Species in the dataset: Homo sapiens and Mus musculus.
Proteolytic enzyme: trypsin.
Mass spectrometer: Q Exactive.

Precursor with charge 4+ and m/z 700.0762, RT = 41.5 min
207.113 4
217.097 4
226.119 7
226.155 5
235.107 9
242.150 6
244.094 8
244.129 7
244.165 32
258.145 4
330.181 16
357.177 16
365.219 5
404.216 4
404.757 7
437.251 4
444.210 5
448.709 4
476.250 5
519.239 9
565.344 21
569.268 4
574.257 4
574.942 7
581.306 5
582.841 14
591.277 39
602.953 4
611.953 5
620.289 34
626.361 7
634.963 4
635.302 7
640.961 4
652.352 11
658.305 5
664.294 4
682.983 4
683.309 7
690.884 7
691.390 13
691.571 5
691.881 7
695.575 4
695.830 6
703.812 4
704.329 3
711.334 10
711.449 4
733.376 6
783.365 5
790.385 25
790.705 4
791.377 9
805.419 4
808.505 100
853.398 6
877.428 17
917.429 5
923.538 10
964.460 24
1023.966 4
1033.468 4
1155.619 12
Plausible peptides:
1. (ac)-AADKPADQGAEKHEGTGQSSGITDQEK	0.90
Formula: C113H181N35O48 | Calculated mass: 2796.2798 Da | Neutral mass: 2796.276 Da
Identified fragments:
y2-H2O	258.145
y3	404.216
b9(2+)	448.709
y4	519.239
b17(3+)	569.268
b18(3+)	611.953
y5	620.289
b19(3+)	640.961
parent-H2O(4+)	695.575
parent-NH3(4+)	695.830
b7	711.334
y6	733.376
y7	790.385
y23(3+)	790.705
b17(2+)	853.398
y8	877.428
b18(2+)	917.429
y9	964.460
b21-H2O(2+)	1023.966
Further peaks fit a co-eluting peptide: FSLQDPPNKKPK/2 at m/z 699.89, with b2 235.107, y2 244.165, b4 476.250, b5 591.277, y6 711.449, y7 808.505, y8 923.538, b10 1155.619